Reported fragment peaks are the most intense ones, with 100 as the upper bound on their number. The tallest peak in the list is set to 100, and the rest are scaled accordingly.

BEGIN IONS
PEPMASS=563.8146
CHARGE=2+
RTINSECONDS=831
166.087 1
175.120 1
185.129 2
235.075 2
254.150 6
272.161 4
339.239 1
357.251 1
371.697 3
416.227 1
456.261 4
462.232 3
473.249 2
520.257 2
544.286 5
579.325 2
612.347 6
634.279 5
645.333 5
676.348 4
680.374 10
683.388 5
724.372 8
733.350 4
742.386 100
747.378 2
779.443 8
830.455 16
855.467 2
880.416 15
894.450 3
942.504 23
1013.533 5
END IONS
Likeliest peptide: IASIPTAGPGSR
How sure: 99%
Modifications: none
Theoretical neutral mass: 1125.6142 Da
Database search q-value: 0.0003
From protein: AP2 domain transcription factor AP2VIII-4 (BN1205_020235, V5BLE9)
Residues: 428-439
Organism: Toxoplasma gondii
Interpreted peaks:
- y(1), 175.120
- b(2), 185.129
- b(3)-H2O, 254.150
- b(3), 272.161
- y(8)^2+, 371.697
- y(4), 416.227
- y(5), 473.249
- y(6), 544.286
- y(7), 645.333
- y(8)-H2O, 724.372
- y(8), 742.386
- y(9), 855.467
- y(10), 942.504
- y(11), 1013.533

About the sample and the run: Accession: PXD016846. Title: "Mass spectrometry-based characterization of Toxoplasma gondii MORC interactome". The study's record names Toxoplasma gondii RH and Toxoplasma gondii PRU. Conditions of this sample: genotype: HA-Flag-tagged MORC, ku80 knockout; material: parasite cell extract, affinity purified eluate gel band; treatment: anti-FLAG pull-down of MORC. Proteins were digested with trypsin.